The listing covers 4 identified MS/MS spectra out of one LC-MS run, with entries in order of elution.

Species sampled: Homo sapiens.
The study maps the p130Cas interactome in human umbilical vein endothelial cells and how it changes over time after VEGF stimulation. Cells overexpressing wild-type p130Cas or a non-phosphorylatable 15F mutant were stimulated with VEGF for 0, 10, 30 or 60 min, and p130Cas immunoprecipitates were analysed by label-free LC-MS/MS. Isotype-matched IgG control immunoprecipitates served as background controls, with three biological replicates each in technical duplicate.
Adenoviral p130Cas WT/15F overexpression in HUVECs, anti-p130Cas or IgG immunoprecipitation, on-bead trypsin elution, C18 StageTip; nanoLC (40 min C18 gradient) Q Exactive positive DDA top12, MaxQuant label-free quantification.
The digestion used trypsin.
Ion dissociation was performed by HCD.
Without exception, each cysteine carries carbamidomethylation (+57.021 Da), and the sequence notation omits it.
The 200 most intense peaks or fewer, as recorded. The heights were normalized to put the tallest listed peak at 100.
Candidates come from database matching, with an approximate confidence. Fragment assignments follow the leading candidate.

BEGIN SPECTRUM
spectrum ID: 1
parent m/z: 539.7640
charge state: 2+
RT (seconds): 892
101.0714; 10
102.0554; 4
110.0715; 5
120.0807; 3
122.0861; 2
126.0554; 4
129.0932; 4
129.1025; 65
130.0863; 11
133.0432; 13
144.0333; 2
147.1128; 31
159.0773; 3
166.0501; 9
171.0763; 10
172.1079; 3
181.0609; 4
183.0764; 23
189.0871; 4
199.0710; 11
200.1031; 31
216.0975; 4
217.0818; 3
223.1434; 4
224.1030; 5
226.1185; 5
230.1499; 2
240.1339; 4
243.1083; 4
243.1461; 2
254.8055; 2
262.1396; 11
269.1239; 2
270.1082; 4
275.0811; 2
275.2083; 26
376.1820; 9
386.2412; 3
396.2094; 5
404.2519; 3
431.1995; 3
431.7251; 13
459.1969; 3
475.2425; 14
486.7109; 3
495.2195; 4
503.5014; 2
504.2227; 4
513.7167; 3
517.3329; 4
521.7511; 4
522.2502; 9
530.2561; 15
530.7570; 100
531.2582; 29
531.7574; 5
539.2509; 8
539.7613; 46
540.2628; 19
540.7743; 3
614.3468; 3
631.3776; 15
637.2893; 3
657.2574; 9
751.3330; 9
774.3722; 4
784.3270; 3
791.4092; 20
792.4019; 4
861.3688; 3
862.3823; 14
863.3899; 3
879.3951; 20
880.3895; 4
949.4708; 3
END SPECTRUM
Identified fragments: 147.1128 y1+ +K | 275.2083 y2+ +K | 404.2519 y3+ +E | 517.3329 y4+ +L | 631.3776 y5+ +N | 791.4092 y6+ +C | 396.2094 y6++ | 431.7251 y7++ +A | 949.4708 y8+ +S | 475.2425 y8++ | 217.0818 b2+ +Q(+0.98)S | 129.1025 y1-H2O+ | 130.0863 y1-NH3+ | 386.2412 y3-H2O+ | 614.3468 y5-NH3+ | 199.0710 b2-H2O+ | 270.1082 b3-H2O+ | 102.0554 a1+ | 189.0871 a2+ | 530.7570 precursor-H2O++ | 539.7613 precursor++ | 159.0773 int(SA) | 275.0811 int(CN) | 133.0432 imm C(cam) | 531.2582 precursor-H2O++ isotope | 531.7574 precursor-H2O++ 2nd isotope | 540.2628 precursor++ isotope
What it could be:
1. Q(+0.98)SACNLEKK (confidence 99%)
Intensity explained: 61%
Bond coverage: 8 of 8
Residues whose order the peaks leave open: none

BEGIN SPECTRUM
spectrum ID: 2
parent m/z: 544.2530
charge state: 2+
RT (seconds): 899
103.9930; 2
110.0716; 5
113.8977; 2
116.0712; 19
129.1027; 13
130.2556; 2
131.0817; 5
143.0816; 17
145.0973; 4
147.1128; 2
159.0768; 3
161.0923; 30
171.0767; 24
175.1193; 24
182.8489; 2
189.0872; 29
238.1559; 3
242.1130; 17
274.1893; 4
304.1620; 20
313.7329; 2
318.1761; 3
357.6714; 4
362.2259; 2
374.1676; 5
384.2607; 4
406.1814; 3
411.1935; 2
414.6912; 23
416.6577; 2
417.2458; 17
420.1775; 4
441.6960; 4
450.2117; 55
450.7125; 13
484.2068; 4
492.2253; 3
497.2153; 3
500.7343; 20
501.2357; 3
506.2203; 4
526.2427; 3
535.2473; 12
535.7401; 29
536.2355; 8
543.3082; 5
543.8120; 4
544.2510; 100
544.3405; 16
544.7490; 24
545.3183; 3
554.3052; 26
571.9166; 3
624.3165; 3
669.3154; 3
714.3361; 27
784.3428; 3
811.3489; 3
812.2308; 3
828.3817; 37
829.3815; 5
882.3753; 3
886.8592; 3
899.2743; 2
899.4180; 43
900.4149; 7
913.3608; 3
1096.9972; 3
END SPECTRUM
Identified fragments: 175.1193 y1+ +R | 304.1620 y2+ +E | 417.2458 y3+ +L | 554.3052 y4+ +H | 714.3361 y5+ +C | 357.6714 y5++ | 828.3817 y6+ +N | 414.6912 y6++ | 899.4180 y7+ +A | 450.2117 y7++ | 500.7343 y8++ +T | 189.0872 b2+ +ST | 374.1676 b4+ +AN | 784.3428 b7+ +CHL | 811.3489 y6-NH3+ | 406.1814 y6-NH3++ | 441.6960 y7-NH3++ | 492.2253 y8-NH3++ | 171.0767 b2-H2O+ | 242.1130 b3-H2O+ | 161.0923 a2+ | 535.2473 precursor-H2O++ | 535.7401 precursor-NH3++ | 544.2510 precursor++ | 110.0716 imm H | 450.7125 y7++ isotope | 501.2357 y8++ isotope | 544.7490 precursor++ isotope | 829.3815 y6+ isotope | 900.4149 y7+ isotope
What it could be:
1. STANCHLER (confidence 99%)
Intensity explained: 78%
Bond coverage: 8 of 8
Residues whose order the peaks leave open: none

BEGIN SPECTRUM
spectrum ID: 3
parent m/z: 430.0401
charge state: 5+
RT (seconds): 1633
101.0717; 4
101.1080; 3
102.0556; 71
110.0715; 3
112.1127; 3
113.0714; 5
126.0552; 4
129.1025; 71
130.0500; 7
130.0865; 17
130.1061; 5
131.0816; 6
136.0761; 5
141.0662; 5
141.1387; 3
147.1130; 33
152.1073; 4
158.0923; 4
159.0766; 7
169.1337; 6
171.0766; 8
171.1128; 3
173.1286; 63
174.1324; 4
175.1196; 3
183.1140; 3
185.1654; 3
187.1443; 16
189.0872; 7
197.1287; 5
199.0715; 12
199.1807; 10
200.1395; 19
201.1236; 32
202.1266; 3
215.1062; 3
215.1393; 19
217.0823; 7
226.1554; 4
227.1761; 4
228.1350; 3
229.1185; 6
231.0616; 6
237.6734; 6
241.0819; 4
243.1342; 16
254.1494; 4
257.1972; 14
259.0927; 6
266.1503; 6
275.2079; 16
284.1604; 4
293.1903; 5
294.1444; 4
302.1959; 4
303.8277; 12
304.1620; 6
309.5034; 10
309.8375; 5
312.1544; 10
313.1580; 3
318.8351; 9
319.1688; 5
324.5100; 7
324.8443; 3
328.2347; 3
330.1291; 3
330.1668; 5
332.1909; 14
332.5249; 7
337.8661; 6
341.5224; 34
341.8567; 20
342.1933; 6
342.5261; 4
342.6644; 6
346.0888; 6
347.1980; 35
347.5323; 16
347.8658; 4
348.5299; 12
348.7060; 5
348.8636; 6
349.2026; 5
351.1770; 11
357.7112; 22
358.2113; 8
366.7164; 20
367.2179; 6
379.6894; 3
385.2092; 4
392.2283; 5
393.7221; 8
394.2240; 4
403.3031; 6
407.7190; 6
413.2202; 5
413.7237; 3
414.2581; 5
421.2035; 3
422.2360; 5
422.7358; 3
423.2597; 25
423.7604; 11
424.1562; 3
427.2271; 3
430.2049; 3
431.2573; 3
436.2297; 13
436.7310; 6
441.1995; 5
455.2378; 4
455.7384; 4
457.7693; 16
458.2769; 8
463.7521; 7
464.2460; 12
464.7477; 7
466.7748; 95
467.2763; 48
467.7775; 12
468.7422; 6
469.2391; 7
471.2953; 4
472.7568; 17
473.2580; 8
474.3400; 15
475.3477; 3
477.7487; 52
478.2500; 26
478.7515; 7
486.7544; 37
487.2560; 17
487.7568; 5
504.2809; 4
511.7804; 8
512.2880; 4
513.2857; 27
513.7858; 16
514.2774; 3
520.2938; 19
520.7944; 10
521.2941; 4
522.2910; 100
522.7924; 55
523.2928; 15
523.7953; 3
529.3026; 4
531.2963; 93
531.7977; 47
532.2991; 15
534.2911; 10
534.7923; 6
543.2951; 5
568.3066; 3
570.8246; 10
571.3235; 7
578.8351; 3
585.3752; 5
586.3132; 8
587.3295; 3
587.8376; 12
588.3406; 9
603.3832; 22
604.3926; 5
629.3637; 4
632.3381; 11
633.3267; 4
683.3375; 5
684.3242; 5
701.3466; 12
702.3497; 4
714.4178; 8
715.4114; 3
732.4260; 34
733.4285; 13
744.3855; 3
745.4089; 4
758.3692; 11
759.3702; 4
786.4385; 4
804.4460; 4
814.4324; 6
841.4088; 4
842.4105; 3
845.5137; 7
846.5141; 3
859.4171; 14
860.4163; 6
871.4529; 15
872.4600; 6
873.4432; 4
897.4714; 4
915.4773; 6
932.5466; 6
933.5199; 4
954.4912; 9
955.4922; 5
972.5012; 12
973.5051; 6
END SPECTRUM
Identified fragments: 147.1130 y1+ +K | 275.2079 y2+ +K | 403.3031 y3+ +K | 474.3400 y4+ +A | 237.6734 y4++ | 603.3832 y5+ +E | 302.1959 y5++ | 732.4260 y6+ +E | 366.7164 y6++ | 845.5137 y7+ +L | 423.2597 y7++ | 932.5466 y8+ +S | 466.7748 y8++ | 531.2963 y9++ +E | 587.8376 y10++ +I | 392.2283 y10+++ | 257.1972 b2+ +KK | 129.1025 b2++ | 471.2953 b4+ +VD | 701.3466 b6+ +DD | 351.1770 b6++ | 814.4324 b7+ +L | 407.7190 b7++ | 871.4529 b8+ +G | 436.2297 b8++ | 972.5012 b9+ +T | 486.7544 b9++ | 543.2951 b10++ +I | 130.0865 y1-NH3+ | 585.3752 y5-H2O+ | 293.1903 y5-H2O++ | 714.4178 y6-H2O+ | 357.7112 y6-H2O++ | 414.2581 y7-H2O++ | 457.7693 y8-H2O++ | 522.2910 y9-H2O++ | 578.8351 y10-H2O++ | 568.3066 b5-H2O+ | 683.3375 b6-H2O+ | 684.3242 b6-NH3+ | 342.6644 b6-NH3++ | 427.2271 b8-H2O++ | 954.4912 b9-H2O+ | 477.7487 b9-H2O++ | 534.2911 b10-H2O++ | 101.1080 a1+ | 786.4385 a7+ | 131.0816 int(GT-CO) | 141.0662 int(GT-H2O) | 159.0766 int(GT) | 171.1128 int(LG) | 173.1286 int(SL-CO) | 183.1140 int(SL-H2O) | 187.1443 int(TI-CO) | 189.0872 int(ES-CO) | 197.1287 int(TI-H2O) | 199.0715 int(ES-H2O) | 200.1395 int(AK) | 201.1236 int(SL) | 215.1393 int(TI) | 217.0823 int(ES) | 229.1185 int(DL) | 231.0616 int(DD) | 241.0819 int(EE-H2O) | 243.1342 int(IE) | 259.0927 int(EE) | 312.1544 int(IES-H2O) | 328.2347 int(AKK) | 330.1291 int(VDD) | 330.1668 int(IES) | 346.0888 int(DDD) | 102.0556 imm E | 174.1324 int(SL-CO) isotope | 202.1266 int(SL) isotope | 313.1580 int(IES-H2O) isotope | 358.2113 y6-H2O++ isotope | 367.2179 y6++ isotope | 423.7604 y7++ isotope | 436.7310 b8++ isotope | 467.2763 y8++ isotope | 467.7775 y8++ 2nd isotope | 475.3477 y4+ isotope | 478.2500 b9-H2O++ isotope | 478.7515 b9-H2O++ 2nd isotope | 487.2560 b9++ isotope | 487.7568 b9++ 2nd isotope | 522.7924 y9-H2O++ isotope | 523.2928 y9-H2O++ 2nd isotope | 523.7953 y9-H2O++ 3rd isotope | 531.7977 y9++ isotope | 532.2991 y9++ 2nd isotope | 534.7923 b10-H2O++ isotope | 588.3406 y10++ isotope | 702.3497 b6+ isotope | 733.4285 y6+ isotope | 846.5141 y7+ isotope | 872.4600 b8+ isotope | 955.4922 b9-H2O+ isotope | 973.5051 b9+ isotope
What it could be:
1. KKVDDDLGTIESLEEAKKK (confidence 99%)
Intensity explained: 69%
Bond coverage: 15 of 18
Residues whose order the peaks leave open: V3-D4

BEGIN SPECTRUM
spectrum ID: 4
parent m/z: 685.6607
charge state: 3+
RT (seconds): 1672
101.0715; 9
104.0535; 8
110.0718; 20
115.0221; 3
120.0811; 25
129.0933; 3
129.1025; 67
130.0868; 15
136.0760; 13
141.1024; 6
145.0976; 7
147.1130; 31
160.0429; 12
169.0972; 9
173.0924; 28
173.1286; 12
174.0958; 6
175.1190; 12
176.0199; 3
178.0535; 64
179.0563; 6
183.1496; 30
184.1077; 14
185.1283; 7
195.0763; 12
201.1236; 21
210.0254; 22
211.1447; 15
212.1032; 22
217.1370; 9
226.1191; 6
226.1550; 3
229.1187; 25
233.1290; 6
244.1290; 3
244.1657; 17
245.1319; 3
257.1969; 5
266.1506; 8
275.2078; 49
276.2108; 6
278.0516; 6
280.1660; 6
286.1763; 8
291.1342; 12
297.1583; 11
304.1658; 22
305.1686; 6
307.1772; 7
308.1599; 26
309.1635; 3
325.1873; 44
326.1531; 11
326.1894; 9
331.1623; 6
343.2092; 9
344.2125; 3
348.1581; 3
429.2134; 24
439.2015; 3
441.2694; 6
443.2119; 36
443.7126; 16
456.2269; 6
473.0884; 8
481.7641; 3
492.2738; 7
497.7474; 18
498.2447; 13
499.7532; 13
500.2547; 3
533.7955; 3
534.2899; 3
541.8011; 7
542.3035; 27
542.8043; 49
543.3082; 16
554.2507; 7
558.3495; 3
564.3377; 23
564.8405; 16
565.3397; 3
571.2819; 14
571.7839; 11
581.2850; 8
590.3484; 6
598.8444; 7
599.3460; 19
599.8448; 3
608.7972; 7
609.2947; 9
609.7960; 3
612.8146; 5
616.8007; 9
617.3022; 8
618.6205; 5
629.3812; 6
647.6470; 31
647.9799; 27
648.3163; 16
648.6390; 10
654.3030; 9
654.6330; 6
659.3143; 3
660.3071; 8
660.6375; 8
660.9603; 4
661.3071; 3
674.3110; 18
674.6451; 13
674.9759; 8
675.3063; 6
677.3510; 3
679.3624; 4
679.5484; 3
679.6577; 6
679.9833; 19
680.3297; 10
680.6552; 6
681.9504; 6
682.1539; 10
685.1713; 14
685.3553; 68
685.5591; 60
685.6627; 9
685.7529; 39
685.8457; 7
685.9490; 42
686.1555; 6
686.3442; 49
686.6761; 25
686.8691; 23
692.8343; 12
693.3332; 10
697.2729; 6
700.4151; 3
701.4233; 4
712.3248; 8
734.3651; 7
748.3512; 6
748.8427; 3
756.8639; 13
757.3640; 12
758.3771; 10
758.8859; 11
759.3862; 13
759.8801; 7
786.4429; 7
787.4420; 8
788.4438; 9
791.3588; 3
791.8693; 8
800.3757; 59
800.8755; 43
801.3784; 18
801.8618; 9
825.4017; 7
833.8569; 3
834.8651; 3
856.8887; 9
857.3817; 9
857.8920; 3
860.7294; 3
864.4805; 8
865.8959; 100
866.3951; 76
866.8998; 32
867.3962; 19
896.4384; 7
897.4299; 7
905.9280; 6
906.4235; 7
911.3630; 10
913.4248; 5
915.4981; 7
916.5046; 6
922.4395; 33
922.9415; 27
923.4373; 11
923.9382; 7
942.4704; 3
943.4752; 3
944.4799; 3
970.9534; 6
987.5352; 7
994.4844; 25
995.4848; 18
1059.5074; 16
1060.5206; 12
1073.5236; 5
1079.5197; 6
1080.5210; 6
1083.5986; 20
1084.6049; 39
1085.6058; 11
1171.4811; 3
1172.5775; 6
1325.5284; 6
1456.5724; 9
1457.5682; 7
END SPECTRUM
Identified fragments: 147.1130 y1+ +K | 275.2078 y2+ +K | 590.3484 y5+ +LSD | 481.7641 y8++ +RSE | 612.8146 y10++ +FD | 692.8343 y11++ +C | 756.8639 y12++ +Q | 800.3757 y13++ +S | 865.8959 y14++ +M | 922.4395 y15++ +I | 647.6470 y16+++ +P | 212.1032 b2+ +NP | 325.1873 b3+ +I | 456.2269 b4+ +M | 129.1025 y1-H2O+ | 130.0868 y1-NH3+ | 257.1969 y2-H2O+ | 748.3512 y12-NH3++ | 791.8693 y13-NH3++ | 856.8887 y14-H2O++ | 913.4248 y15-H2O++ | 195.0763 b2-NH3+ | 307.1772 b3-H2O+ | 308.1599 b3-NH3+ | 439.2015 b4-NH3+ | 184.1077 a2+ | 679.6577 precursor-H2O+++ | 679.9833 precursor-NH3+++ | 685.6627 precursor+++ | 331.1623 int(SDK) | 429.2134 int(PIMS) | 101.0715 imm Q | 104.0535 imm M | 120.0811 imm F | 276.2108 y2+ isotope | 309.1635 b3-NH3+ isotope | 326.1894 b3+ isotope | 647.9799 y16+++ isotope | 648.3163 y16+++ 2nd isotope | 693.3332 y11++ isotope | 757.3640 y12++ isotope | 800.8755 y13++ isotope | 801.3784 y13++ 2nd isotope | 866.3951 y14++ isotope | 866.8998 y14++ 2nd isotope | 867.3962 y14++ 3rd isotope | 922.9415 y15++ isotope | 923.4373 y15++ 2nd isotope | 923.9382 y15++ 3rd isotope
What it could be:
1. NPIMSQCFDRSELSDKK (confidence 99%)
Intensity explained: 37%
Bond coverage: 11 of 16
Residues whose order the peaks leave open: F8-D9, R10-E12, L13-D15